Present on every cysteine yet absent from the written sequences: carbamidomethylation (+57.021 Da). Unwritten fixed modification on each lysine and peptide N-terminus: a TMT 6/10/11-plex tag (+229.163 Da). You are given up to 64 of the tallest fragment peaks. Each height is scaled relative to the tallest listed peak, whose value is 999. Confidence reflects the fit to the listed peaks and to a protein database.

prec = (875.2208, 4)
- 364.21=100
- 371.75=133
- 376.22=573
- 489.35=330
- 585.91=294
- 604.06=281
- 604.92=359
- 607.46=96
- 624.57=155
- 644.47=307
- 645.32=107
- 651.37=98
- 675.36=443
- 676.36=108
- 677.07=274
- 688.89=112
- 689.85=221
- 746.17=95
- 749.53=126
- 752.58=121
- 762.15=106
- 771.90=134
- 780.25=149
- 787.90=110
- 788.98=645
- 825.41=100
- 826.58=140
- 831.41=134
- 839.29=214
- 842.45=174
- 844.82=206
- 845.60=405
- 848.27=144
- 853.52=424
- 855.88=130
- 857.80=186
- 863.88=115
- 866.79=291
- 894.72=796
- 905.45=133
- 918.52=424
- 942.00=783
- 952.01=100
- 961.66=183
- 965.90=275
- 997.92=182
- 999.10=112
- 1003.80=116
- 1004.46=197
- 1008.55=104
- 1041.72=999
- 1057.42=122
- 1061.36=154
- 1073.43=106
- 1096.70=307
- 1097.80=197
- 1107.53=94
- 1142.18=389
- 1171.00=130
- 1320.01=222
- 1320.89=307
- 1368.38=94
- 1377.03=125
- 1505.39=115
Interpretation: GVVADAFETSVAQALVDLEHGPSDLAADLK via the M+1 peak, probability 90%
Mods: only the fixed ones; Monoisotopic mass: 3495.8503 Da; Explained intensity: 29%; Bonds covered: 12 of 29; Protein's organism: Paratrimastix pyriformis
Fragment annotation:
mz,ion
376.22,y1
489.35,y2
675.36,y4
746.17,y5
677.07,y11^2
905.45,y15^2
961.66,y16^2
1096.70,y19^2
844.82,b15^2
894.72,b16^2
952.01,b17^2
1008.55,b18^2
1073.43,b19^2
1320.01,b24^2
842.45,y6-NH3
1061.36,y18^2 or y8
676.36,y4 isotope

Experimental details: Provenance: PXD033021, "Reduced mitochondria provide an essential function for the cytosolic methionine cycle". The sample comes from Paratrimastix pyriformis. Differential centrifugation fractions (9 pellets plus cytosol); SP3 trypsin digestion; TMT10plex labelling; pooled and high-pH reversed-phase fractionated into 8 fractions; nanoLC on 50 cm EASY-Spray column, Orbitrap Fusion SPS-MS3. The sample: material: cells; tmt channels: differential centrifugation subcellular fractions (LOPIT). The proteins had been digested by trypsin. Fragment spectra were generated by CID and measured on Orbitrap Fusion. Fragment tolerance: 0.5 m/z.